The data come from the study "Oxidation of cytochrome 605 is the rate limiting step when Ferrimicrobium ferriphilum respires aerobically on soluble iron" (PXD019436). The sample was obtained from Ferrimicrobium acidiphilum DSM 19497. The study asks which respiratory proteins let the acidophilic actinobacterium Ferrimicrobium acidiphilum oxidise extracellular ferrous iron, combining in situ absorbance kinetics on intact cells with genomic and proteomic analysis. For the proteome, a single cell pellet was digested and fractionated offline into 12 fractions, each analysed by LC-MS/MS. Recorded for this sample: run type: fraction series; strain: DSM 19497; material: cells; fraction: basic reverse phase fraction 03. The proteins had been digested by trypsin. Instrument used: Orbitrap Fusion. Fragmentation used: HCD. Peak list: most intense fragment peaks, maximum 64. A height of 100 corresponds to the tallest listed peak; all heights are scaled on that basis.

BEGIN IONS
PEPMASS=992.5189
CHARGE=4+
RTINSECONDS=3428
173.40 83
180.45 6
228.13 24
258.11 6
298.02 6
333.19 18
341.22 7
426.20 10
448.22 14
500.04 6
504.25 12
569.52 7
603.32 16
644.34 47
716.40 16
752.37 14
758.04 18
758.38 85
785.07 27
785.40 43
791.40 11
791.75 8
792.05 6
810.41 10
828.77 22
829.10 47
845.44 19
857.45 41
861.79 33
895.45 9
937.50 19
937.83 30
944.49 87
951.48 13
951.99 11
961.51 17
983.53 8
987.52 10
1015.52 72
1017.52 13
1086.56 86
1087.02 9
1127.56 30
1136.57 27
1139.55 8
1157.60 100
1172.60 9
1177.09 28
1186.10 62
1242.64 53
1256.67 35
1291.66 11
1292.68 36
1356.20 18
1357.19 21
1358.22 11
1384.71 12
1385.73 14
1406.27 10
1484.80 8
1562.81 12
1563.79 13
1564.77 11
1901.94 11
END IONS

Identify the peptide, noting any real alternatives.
{"FGALDVLEFGELDRPELGPDTVLVQVAAASVNPVDWK": "99%"}

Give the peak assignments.
1157.60 -> y11, 944.49 -> y8, 1086.56 -> y10, 758.38 -> y6, 1015.52 -> y9, 1186.10 -> b22++, 1242.64 -> b23++, 644.34 -> y5, 857.45 -> y7, 1256.67 -> y12, 1127.56 -> b21-H2O++, 1177.09 -> b22-H2O++, 1136.57 -> b21++, 228.13 -> int. VQ, 845.44 -> b8, 1356.20 -> b25++, 333.19 -> y2, 716.40 -> b7, 603.32 -> b6, 448.22 -> y3, 951.48 -> b17++, 1384.71 -> y13, 1562.81 -> b14, 504.25 -> b5, 1291.66 -> b12, 426.20 -> int. NPVD, 341.22 -> int. LVQ

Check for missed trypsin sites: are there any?
There are none.

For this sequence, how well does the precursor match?
Referenced to the computed m/z of 992.5176, the error is +1.3 ppm.

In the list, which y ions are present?
y2, y3, y5, y6, y7, y8, y9, y10, y11, y12 and y13.

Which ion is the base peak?
Peak at m/z 1157.60, assigned y11: the last 11 residues (AAASVNPVDWK), charge 1+.